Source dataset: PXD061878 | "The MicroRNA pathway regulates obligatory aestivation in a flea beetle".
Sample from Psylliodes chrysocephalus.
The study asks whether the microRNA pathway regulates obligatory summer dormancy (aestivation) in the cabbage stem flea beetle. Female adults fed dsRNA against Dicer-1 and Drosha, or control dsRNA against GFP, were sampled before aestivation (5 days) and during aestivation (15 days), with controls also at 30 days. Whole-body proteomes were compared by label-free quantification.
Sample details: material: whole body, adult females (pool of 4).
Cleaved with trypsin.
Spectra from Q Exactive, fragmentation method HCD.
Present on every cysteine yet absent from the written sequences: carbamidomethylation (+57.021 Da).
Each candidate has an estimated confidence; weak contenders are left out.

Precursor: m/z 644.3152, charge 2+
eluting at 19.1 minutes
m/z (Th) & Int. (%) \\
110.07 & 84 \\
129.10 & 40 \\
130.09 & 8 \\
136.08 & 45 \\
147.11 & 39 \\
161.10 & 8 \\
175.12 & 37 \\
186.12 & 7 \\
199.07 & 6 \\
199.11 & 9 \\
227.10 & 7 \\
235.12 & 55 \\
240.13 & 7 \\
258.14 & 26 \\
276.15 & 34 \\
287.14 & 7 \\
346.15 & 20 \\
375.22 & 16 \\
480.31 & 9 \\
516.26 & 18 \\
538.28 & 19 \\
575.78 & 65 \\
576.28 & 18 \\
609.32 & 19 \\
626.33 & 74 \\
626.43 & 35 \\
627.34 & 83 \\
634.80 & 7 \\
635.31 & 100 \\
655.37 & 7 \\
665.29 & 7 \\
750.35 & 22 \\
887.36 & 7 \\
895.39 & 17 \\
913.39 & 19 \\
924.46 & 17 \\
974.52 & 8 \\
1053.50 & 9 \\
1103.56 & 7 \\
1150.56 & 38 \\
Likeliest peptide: HPEADSLYVEK, probability 0.99
Chemical formula: C57H86N14O20
Error: +1.2 ppm
Share of listed intensity explained: 65%
Species: Psylliodes chrysocephalus
Fragment matches: [(635.31, "p-H2O++"), (110.07, "imm. H"), (575.78, "y10++"), (235.12, "b2"), (136.08, "imm. Y"), (129.10, "y1-H2O"), (147.11, "y1"), (1150.56, "y10"), (276.15, "y2"), (258.14, "y2-H2O"), (750.35, "b7"), (346.15, "b3-H2O"), (913.39, "b8"), (538.28, "y4"), (895.39, "b8-H2O"), (924.46, "y8"), (375.22, "y3"), (199.11, "internal-PE-CO"), (1053.50, "y9"), (130.09, "y1-NH3"), (227.10, "internal-PE")]